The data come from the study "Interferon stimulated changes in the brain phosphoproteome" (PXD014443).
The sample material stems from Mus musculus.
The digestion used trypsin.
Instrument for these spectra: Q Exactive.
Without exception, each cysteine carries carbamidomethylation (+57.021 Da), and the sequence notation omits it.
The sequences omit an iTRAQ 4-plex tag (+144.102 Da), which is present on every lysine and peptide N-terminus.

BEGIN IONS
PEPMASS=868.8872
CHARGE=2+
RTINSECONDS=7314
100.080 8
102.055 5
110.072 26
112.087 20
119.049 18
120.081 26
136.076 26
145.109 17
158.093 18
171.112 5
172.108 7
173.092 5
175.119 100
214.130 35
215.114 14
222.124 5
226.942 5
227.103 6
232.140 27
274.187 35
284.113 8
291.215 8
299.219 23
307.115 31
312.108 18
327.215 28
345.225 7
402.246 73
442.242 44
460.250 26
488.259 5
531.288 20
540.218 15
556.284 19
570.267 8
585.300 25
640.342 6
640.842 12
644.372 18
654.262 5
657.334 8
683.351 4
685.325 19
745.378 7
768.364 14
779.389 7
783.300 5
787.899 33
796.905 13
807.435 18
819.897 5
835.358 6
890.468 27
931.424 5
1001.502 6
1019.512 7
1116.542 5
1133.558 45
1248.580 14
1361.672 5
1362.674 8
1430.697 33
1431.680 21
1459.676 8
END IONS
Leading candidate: S[Phospho]LDNEM[Oxidation]YLEGLGR 99%
Elemental formula: C67[13C]3H114N18[15N]O28PS
Backbone bonds with an ion: 11 of 12
Source protein: Centriole and centriolar satellite protein OFD1 (Ofd1, Q80Z25)
Order not shown by the fragments: L2-D3
What each peak is:
102.055,E immonium
112.087,R-NH3 immonium
136.076,Y immonium
145.109,cleaved tag
158.093,y1-NH3
171.112,int. GL
175.119,y1
214.130,y2-H2O
215.114,y2-NH3
232.140,y2
284.113,a1
312.108,b1
327.215,b2-H3PO4
345.225,y3
402.246,y4
442.242,b3-H3PO4
531.288,y5
540.218,b3
556.284,b4-H3PO4
644.372,y6
654.262,b4
685.325,b5-H3PO4
783.300,b5
807.435,y7
819.897,parent-H3PO4²⁺
890.468,y8-CH4SO
1019.512,y9-CH4SO
1133.558,y10-CH4SO
1248.580,y11-CH4SO
1361.672,y12-CH4SO
1362.674,y12-CH4SO iso1